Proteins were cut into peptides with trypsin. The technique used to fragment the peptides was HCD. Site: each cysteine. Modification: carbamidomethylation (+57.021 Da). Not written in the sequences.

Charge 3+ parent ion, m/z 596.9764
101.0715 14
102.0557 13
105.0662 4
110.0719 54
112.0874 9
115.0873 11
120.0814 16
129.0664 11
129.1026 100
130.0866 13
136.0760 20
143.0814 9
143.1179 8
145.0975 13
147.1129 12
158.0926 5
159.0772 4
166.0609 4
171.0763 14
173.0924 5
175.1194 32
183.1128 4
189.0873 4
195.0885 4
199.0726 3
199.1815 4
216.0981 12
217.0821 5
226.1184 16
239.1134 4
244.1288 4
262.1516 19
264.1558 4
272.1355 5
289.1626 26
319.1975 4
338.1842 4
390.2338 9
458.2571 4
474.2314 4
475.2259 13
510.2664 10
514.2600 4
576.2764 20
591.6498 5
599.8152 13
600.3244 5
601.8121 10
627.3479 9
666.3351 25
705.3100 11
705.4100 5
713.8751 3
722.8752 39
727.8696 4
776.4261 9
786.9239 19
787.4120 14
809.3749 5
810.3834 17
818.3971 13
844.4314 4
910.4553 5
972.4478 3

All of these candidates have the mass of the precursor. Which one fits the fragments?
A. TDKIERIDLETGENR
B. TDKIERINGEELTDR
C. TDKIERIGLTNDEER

Option A.

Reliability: 99%
Explained peaks: 722.88 is y12(2+) | 175.12 is y1 | 289.16 is y2 | 666.34 is y11(2+) | 576.28 is y5 | 786.92 is y13(2+) | 475.23 is y4 | 818.40 is y7 | 102.06 is imm(E) | 705.31 is y6 | 601.81 is y10(2+) | 112.09 is imm(R-17) | 173.09 is b3(2+) | 272.14 is y2-17 | 217.08 is b2 | 158.09 is y1-17 | 844.43 is y14(2+) | 514.26 is internal-ERID | 189.09 is a2 | 458.26 is b4 | 199.07 is b2-18 | 713.88 is y12-18(2+)